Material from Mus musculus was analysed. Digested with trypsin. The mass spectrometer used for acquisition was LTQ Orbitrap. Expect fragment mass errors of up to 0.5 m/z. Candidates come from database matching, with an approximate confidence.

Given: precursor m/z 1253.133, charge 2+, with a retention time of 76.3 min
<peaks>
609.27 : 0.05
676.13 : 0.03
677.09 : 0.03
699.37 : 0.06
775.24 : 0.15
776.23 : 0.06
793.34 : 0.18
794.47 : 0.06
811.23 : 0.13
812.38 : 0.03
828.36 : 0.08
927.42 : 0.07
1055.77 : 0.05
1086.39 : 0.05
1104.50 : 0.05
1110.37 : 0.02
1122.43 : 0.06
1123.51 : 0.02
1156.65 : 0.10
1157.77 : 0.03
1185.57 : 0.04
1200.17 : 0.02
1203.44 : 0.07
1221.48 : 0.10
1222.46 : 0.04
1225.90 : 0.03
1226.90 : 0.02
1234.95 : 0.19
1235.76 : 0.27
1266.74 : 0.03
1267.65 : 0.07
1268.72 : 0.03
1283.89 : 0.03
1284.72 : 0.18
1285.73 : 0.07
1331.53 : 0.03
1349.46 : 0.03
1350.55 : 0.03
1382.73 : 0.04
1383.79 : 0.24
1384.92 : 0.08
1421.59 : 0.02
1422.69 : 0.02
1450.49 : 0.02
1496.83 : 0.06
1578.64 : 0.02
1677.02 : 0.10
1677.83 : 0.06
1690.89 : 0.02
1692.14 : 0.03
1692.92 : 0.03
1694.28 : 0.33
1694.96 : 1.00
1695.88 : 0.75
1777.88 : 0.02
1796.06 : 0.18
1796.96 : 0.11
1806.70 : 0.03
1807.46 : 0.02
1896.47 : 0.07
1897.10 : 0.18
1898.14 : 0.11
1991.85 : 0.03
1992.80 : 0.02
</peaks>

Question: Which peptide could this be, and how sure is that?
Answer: GYC[Carbamidomethyl]EVTTPTLVQTQVEGGATLFK[Label:13C(6)] 99%

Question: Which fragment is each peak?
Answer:
699.37	y7
828.36	y8
927.42	y9
1055.77	y10
1156.65	y11
1284.72	y12
1383.79	y13
1496.83	y14
1694.96	y16
1796.06	y17
1897.10	y18
609.27	b5
811.23	b7
1122.43	b10
1221.48	b11
1349.46	b12
1578.64	b14
1806.70	b16
1991.85	b19
1266.74	y12-H2O
1267.65	y12-NH3
1677.02	y16-H2O
1777.88	y17-H2O
793.34	b7-H2O
1104.50	b10-H2O
1331.53	b12-H2O
1422.69	a13
794.47	b7-H2O isotope
812.38	b7 isotope
1123.51	b10 isotope
1157.77	y11 isotope
1222.46	b11 isotope
1268.72	y12-NH3 isotope
1285.73	y12 isotope
1350.55	b12 isotope
1384.92	y13 isotope
1695.88	y16 isotope
1796.96	y17 isotope
1898.14	y18 isotope
1992.80	b19 isotope